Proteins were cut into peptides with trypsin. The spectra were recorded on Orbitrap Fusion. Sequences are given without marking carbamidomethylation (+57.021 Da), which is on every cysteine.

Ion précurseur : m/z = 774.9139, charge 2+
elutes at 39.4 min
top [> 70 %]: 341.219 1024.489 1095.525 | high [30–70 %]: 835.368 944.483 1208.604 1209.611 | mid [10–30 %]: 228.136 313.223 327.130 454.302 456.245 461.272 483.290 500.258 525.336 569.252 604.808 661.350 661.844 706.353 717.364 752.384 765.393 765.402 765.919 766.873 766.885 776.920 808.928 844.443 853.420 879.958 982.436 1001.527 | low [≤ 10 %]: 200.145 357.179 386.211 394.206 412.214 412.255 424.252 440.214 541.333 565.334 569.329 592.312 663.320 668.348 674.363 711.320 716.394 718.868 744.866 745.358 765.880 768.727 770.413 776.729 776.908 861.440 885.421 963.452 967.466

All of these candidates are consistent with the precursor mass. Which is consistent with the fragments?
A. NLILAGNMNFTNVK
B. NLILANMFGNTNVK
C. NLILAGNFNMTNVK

Option: C; peptide: NLILAGNFNMTNVK.

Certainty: 0.99
Assignments: 341.22 is b3, 1024.49 is y9, 1095.53 is y10, 1209.61 is y11 13C, 1208.60 is y11, 661.35 is y12++, 454.30 is b4, 525.34 is b5, 706.35 is y6, 313.22 is a3, 604.81 is y11++, 228.14 is b2, 853.42 is y7, 461.27 is y4, 592.31 is y5, 967.47 is y8, 565.33 is b6-NH3